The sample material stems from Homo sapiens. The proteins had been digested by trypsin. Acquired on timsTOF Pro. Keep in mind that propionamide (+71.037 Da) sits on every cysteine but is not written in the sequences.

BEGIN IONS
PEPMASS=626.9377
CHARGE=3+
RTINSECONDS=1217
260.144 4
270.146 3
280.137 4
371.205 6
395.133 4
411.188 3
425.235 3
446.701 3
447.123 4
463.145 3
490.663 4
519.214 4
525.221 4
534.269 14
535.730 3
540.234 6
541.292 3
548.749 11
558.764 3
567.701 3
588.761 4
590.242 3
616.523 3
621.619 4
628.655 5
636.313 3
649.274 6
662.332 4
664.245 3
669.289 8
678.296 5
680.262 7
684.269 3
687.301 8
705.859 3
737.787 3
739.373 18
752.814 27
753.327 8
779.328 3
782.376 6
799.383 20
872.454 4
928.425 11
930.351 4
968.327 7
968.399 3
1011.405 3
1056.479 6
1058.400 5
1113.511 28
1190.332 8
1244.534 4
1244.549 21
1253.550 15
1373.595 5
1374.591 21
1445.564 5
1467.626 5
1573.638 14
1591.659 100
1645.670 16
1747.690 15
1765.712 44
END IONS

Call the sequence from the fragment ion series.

The precursor ion (m/z 626.9377, charge 3+) has a neutral mass of 1877.791 Da.

y ladder, starting at 19.018 for water plus a proton, read from the C-terminus:
y 371.205: +352.187 = a gap (residues unknown)
y 534.269: +163.064 = Y
y 662.332: +128.063 = Q
y 799.383: +137.051 = H
y 928.425: +129.042 = E
y 1056.479: +128.054 = Q
y 1113.511: +57.032 = G
y 1244.549: +131.038 = M
y 1373.595: +129.046 = E
y 1591.659: +218.064 = a gap that could be A + M(+15.99), or M + S
y 1765.712: +174.053 = C(+71.04)
Last y ion to MH+: 113.09 = L/I

These steps get as far as LC[218.064]EMGQEHQY[352.187], leaving the gaps open. L = Leu or Ile.

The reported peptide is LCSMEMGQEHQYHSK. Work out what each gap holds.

SM weighs 218.073, for the gap of 218.064.
HSK weighs 352.186, for the gap of 352.187.
Its calculated mass is 1877.786 Da, and the precursor gives 1877.791.

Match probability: 0.99
Fragment ions:
260.144  a2
371.205  y3
534.269  y4
548.749  y9-NH3 2+
662.332  y5
678.296  y11-H2O 2+
687.301  y11 2+
752.814  y12 2+
799.383  y6
928.425  y7
1056.479  y8
1113.511  y9
1244.549  y10
1373.595  y11
1573.638  y13-H2O
1591.659  y13
1645.670  b13
1747.690  y14-H2O
1765.712  y14